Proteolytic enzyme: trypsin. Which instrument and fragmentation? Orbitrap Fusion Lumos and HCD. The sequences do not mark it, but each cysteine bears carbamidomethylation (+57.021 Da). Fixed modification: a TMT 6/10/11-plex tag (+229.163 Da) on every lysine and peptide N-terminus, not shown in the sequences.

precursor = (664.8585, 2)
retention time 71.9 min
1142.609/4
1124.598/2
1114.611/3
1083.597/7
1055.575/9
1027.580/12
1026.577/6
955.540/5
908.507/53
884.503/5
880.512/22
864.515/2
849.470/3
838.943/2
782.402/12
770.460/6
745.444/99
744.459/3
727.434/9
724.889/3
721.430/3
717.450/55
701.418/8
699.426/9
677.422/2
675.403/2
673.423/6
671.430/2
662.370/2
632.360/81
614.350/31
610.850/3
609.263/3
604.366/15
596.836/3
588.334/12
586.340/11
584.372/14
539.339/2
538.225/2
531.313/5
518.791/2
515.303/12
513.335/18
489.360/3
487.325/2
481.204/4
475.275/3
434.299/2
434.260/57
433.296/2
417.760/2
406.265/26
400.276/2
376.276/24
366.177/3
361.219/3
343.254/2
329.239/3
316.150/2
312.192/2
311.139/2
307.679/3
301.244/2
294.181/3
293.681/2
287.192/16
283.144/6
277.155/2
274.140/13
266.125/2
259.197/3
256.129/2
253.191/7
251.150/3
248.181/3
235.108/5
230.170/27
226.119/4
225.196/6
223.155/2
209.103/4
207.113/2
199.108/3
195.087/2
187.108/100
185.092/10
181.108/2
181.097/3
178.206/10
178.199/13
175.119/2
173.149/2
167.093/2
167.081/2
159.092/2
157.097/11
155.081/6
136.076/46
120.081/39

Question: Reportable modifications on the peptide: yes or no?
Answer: Negative.

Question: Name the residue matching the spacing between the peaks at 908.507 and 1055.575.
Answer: The interval measures 147.068 and matches phenylalanine (F), residue mass 147.068.

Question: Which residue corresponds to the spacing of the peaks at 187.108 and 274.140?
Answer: The gap comes to 87.032. The residue that fits is serine (S), residue mass 87.032.

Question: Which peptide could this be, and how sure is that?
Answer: GFPTIYFSPA
Estimated confidence: very high

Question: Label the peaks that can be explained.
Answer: y2 at 187.108; y3 at 274.140; b1 at 287.192; b2 at 434.260; b3 at 531.313; b4 at 632.360; b5 at 745.444; b6 at 908.507; b7 at 1055.575; b8 at 1142.609; y3-H2O at 256.129; b4-H2O at 614.350; b5-H2O at 727.434; b8-H2O at 1124.598; a1 at 259.197; a2 at 406.265; a4 at 604.366; a5 at 717.450; a6 at 880.512; a7 at 1027.580; a8 at 1114.611; int(SP-CO) at 157.097; int(SP-H2O) at 167.081; int(PT-H2O) at 181.097; int(SP) at 185.092; int(PT) at 199.108; int(FS-CO) at 207.113; int(FS) at 235.108; int(IY) at 277.155; int(YF-CO) at 283.144; int(PTI-H2O) at 294.181; int(YF) at 311.139; int(PTI) at 312.192; imm F at 120.081; imm Y at 136.076; intact tag at 230.170

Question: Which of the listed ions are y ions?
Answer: y2 and y3.

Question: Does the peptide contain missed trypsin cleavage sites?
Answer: There are none.

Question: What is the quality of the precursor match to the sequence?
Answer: Calculated m/z: 664.8580; error: +0.7 ppm.

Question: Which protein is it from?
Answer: Protein disulfide-isomerase A3 (Pdia3, P27773), residues 449 to 458.